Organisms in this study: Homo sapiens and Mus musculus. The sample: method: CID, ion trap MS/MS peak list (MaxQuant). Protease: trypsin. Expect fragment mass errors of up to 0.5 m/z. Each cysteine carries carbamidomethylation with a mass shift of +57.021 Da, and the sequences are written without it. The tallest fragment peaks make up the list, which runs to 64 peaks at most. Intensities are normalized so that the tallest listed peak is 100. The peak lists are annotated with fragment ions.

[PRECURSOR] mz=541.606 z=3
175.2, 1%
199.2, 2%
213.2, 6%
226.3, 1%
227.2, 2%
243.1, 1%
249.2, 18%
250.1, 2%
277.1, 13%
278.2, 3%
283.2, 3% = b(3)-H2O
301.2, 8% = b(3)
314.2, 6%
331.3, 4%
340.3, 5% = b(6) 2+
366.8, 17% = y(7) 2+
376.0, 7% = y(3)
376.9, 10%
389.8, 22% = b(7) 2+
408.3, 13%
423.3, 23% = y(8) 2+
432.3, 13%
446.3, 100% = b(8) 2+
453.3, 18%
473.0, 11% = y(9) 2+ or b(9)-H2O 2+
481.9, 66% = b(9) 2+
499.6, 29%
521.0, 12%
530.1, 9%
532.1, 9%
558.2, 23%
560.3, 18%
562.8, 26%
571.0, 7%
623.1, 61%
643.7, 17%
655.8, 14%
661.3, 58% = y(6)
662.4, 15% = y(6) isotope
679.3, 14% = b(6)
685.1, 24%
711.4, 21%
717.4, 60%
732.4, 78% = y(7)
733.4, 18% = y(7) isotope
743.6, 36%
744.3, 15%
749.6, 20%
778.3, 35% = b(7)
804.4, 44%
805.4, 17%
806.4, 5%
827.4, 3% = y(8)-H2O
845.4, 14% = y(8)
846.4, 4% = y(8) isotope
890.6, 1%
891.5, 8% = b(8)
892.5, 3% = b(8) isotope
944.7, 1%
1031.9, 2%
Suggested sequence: DGKYSQVLAN[+0.9840]GLDNK
Match probability: 80%
Other candidates: DGKYSQVLANGLDN[+0.9840]K, probability 10%
Measured neutral mass: 1621.796 Da